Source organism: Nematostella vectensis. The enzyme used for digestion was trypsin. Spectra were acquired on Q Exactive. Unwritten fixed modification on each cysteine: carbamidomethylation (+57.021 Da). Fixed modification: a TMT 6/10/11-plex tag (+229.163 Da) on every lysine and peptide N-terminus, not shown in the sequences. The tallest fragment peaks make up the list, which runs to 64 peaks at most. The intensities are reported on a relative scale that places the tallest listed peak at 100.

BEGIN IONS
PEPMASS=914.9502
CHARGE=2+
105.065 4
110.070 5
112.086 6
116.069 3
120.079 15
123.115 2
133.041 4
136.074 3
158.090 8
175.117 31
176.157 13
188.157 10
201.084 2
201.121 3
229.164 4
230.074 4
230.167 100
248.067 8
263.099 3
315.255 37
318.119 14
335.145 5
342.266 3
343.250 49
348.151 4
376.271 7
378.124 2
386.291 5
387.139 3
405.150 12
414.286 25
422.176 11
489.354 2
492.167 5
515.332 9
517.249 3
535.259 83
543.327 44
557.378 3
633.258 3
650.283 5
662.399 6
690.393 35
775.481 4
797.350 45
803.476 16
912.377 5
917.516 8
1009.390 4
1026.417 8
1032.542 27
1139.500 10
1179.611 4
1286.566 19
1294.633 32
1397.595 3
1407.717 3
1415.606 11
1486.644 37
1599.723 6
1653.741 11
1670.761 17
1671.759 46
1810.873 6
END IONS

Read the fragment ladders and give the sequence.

The precursor ion at m/z 914.9502 carries charge 2+, so its neutral mass is 1827.886 Da.

In the y series, reading runs from the C-terminus and begins at water plus a proton (19.018):
y1 175.117: +156.099 = R
y2 335.145: +160.028 = C(+57.02)
y3 422.176: +87.031 = S
y4 535.259: +113.083 = L/I
y5 650.283: +115.024 = D
y6 797.350: +147.067 = F
y7 912.377: +115.027 = D
y8 1026.417: +114.040 = N
y9 1139.500: +113.083 = L/I
y10 1286.566: +147.066 = F
y11 1415.606: +129.040 = E
y12 1486.644: +71.038 = A
Last y ion to MH+: 342.25 = L/I with the terminal +229.16

b series from the N-terminal end, starting value H+ (1.007):
b1 343.250: +342.243 = L/I with the terminal +229.16
b2 414.286: +71.036 = A
b3 543.327: +129.041 = E
b4 690.393: +147.066 = F
b5 803.476: +113.083 = L/I
b6 917.516: +114.040 = N
b7 1032.542: +115.026 = D
b8 1179.611: +147.069 = F
b9 1294.633: +115.022 = D
b10 1407.717: +113.084 = L/I
What is left from the last b ion to MH+ less water: 403.17 = a stretch that the mass alone does not identify

The peptide IAEFLNDFDISCR is the match, with a theoretical mass of 1827.903 Da. These steps cannot tell L from I.

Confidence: very strong
Annotated peaks:
R-NH3 immonium	112.086
F immonium	120.079
C(cam) immonium	133.041
y1-NH3	158.090
y1	175.117
int AE	201.084
int IS	201.121
int ND	230.074
intact tag	230.167
int SC	248.067
int DF	263.099
a1	315.255
y2-NH3	318.119
y2	335.145
b1	343.250
int AEF	348.151
int DFD	378.124
a2	386.291
y3-NH3	405.150
b2	414.286
y3	422.176
int NDFD	492.167
a3	515.332
y4-H2O	517.249
y4	535.259
b3	543.327
y5-NH3	633.258
y5	650.283
a4	662.399
b4	690.393
a5	775.481
y6	797.350
b5	803.476
y7	912.377
b6	917.516
y8-NH3	1009.390
y8	1026.417
b7	1032.542
y9	1139.500
b8	1179.611
y10	1286.566
b9	1294.633
y11-H2O	1397.595
b10	1407.717
y11	1415.606
y12	1486.644